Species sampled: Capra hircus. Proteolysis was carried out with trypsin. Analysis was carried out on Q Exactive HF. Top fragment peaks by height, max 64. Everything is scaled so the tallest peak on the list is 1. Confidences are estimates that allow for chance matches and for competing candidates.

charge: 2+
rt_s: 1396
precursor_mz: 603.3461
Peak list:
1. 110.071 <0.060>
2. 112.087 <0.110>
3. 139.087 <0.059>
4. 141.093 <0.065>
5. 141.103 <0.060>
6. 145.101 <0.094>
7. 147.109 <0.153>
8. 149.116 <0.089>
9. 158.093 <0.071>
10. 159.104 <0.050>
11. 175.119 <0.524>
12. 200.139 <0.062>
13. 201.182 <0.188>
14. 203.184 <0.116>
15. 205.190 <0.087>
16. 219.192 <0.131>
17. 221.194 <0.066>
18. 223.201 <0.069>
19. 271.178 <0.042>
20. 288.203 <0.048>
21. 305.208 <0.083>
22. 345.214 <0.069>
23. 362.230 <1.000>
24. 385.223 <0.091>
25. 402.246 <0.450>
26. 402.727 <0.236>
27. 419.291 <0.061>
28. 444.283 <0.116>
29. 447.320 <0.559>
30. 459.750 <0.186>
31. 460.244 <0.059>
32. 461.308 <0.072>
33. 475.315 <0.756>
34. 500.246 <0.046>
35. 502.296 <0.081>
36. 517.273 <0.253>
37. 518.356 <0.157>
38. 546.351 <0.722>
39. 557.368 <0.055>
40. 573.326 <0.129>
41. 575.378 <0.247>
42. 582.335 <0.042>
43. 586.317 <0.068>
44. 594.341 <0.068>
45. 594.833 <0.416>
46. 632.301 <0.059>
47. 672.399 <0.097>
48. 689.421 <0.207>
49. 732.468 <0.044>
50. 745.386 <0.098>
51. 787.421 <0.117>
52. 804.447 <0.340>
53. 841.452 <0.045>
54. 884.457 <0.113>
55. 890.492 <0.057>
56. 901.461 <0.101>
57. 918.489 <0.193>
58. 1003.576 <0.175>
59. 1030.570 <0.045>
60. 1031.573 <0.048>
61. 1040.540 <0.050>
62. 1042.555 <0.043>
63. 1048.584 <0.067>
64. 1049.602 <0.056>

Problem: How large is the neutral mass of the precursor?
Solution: By the relation M = (m/z − 1.00728) × 2, M is 1204.678 Da.

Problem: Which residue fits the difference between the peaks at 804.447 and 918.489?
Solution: Gap 114.042: asparagine (N), residue mass 114.043.

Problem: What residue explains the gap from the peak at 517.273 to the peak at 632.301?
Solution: Subtraction gives 115.028, which matches the residue mass of aspartate (D) (115.027).

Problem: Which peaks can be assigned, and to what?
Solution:
m/z 175.12: y1
m/z 402.25: y3
m/z 594.83: precursor-NH3²⁺
m/z 804.45: b4
m/z 517.27: y4
m/z 402.73: b4²⁺
m/z 689.42: b3
m/z 918.49: b5
m/z 459.75: b5²⁺
m/z 1003.58: a6
m/z 787.42: b4-NH3
m/z 112.09: R-NH3 immonium
m/z 901.46: b5-NH3
m/z 745.39: y6
m/z 672.40: b3-NH3
m/z 385.22: y3-NH3
m/z 461.31: b1
m/z 158.09: y1-NH3
m/z 594.34: precursor-H2O²⁺
m/z 632.30: y5
m/z 890.49: a5
m/z 557.37: b2-NH3
m/z 1031.57: b6
m/z 288.20: y2
m/z 500.25: y4-NH3
m/z 271.18: y2-NH3

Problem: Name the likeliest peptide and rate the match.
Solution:
#1 (itraq8)-RLDDNIR [confident]